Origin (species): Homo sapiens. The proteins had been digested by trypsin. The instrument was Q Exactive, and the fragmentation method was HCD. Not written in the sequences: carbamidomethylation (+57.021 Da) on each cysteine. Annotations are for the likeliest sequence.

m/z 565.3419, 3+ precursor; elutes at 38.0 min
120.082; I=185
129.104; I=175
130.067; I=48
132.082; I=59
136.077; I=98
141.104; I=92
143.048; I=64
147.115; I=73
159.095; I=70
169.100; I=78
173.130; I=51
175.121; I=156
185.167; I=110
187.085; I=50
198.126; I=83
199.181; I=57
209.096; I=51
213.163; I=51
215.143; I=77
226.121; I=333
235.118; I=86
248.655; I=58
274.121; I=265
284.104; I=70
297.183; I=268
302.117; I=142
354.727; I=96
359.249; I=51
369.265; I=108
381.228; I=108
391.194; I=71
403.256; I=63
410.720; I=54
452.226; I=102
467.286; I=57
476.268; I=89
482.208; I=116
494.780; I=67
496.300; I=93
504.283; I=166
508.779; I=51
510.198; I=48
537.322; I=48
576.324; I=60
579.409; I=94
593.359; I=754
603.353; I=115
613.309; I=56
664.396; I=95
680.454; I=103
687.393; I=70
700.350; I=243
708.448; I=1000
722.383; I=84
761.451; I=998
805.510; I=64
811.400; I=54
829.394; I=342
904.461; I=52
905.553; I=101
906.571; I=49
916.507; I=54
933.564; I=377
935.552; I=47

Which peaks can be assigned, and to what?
{"708.448": "b6", "761.451": "y7", "593.359": "y5", "933.564": "b8", "226.121": "PQ internal", "297.183": "y5^2", "175.121": "y1", "185.167": "a2", "369.265": "b3", "381.228": "y7^2", "680.454": "a6", "354.727": "b6^2", "664.396": "y6", "579.409": "b5", "496.300": "y4", "141.104": "PA-CO internal", "198.126": "PQ-CO internal", "169.100": "PA internal", "805.510": "b7", "403.256": "b7^2", "576.324": "y5-NH3", "248.655": "y4^2", "467.286": "b8^2", "213.163": "b2", "359.249": "y3"}

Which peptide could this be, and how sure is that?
{"VIRPLEPQPAPHLAR": 0.99}

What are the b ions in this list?
b2, b3, b5, b6, b7 and b8.

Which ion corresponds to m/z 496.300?
That peak, m/z 496.300, is y4: the last 4 residues (HLAR), charge 1+.

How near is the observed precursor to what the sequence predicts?
The theoretical value, m/z 565.3335, yields a relative error of +14.8 ppm.